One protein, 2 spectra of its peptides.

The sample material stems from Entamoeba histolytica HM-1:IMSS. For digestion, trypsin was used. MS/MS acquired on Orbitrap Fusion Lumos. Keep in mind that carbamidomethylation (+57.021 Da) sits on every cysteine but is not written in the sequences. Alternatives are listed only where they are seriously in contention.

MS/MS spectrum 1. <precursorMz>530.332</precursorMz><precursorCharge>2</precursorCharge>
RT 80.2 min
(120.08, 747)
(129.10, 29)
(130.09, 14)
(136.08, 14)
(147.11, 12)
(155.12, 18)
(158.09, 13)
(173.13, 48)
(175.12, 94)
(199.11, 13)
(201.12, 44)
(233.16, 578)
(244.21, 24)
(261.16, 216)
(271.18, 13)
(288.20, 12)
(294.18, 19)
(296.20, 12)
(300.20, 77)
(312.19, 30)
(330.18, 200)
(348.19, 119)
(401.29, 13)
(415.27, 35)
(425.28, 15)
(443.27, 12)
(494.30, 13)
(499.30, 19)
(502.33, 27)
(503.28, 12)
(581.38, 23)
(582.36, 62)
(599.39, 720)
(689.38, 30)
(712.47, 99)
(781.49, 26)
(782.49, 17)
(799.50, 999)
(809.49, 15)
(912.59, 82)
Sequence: FLSLPTLLR (0.99)
Marked peaks: imm F = 120.08; y1-17 = 158.09; internal LS-28 = 173.13; y1 = 175.12; internal PT = 199.11; internal LS = 201.12; a2 = 233.16; b2 = 261.16; y2-17 = 271.18; y2 = 288.20; internal LPT-18 = 294.18; y5^2 = 300.20; internal LPT = 312.19; b3-18 = 330.18; b3 = 348.19; y3 = 401.29; internal LPTL = 425.28; b4-18 = 443.27; y4 = 502.33; y5-18 = 581.38; y5-17 = 582.36; y5 = 599.39; y6 = 712.47; y7-18 = 781.49; y7 = 799.50; y8 = 912.59

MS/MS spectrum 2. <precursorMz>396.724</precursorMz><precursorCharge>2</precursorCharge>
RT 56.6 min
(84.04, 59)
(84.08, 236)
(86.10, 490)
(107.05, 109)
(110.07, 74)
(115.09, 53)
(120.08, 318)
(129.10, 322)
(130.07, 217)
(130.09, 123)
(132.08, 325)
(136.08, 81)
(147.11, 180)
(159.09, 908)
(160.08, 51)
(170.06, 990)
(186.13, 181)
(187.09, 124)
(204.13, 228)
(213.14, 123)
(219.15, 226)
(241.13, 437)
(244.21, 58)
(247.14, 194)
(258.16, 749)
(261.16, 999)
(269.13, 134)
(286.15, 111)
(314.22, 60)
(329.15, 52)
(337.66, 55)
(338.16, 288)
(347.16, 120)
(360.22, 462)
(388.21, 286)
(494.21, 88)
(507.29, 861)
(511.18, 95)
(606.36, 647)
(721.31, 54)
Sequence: WVFVGGK (0.99)
Marked peaks: imm K-17 = 84.08; imm F = 120.08; y1-18 = 129.10; y1-17 = 130.09; y1 = 147.11; imm W = 159.09; y2 = 204.13; internal VF-28 = 219.15; internal VF = 247.14; a2 = 258.16; y3 = 261.16; b2 = 286.15; y4 = 360.22; precursor-17^2 = 388.21; y5 = 507.29; y6 = 606.36

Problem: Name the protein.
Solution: ATPase ASNA1 homolog (EHI_177400, C4LY44).

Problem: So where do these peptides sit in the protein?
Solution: WVFVGGK (20-26), FLSLPTLLR (164-172).

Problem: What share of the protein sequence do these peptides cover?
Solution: In residues: 16 of 327, or 5%.